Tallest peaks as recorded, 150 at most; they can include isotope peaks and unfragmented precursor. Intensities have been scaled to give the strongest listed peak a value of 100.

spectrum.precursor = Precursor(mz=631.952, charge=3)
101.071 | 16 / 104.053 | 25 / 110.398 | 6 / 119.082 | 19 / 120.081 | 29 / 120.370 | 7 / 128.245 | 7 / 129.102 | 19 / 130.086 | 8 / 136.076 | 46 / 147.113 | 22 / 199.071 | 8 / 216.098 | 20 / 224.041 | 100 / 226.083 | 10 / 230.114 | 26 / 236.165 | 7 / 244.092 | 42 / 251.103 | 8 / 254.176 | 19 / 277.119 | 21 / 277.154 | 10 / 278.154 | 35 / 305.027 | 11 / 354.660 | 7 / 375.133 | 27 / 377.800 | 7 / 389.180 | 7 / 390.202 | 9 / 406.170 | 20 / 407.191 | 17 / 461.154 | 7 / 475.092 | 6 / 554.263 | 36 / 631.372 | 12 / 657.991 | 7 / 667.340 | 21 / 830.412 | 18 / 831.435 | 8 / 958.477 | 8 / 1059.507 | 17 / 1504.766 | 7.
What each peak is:
101.071: Imm-Q
104.053: Imm-M
120.081: Imm-F
129.102: y1-H2O
130.086: y1-NH3
136.076: Imm-Y
147.113: y1
216.098: a2
226.083: b2-H2O
230.114: internal-TQ
244.092: b2
277.119: internal-FE
277.154: internal-YI
278.154: y2
375.133: b3
389.180: y3-H2O
390.202: internal-IFE
407.191: y3
554.263: y4
667.340: y5
830.412: y6
958.477: y7
1059.507: y8
Hits:
- NEMMDTITQYIFEMK: very strong, 99%
Formula: C82H128N18O27S3
Theoretical neutral mass: 1892.8358 Da
Explained intensity: 64%
Bonds covered: 10 of 14
Source protein: 3'-5' exoribonuclease YhaM (yhaM, O07521)
Residues: 110-124

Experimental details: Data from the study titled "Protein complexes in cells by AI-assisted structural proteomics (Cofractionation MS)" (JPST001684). Taxon: Bacillus subtilis subsp. subtilis str. 168. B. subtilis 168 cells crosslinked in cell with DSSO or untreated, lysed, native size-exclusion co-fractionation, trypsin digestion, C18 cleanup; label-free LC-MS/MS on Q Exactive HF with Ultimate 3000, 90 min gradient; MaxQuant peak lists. Experimental condition: strain: 168. Enzyme: trypsin.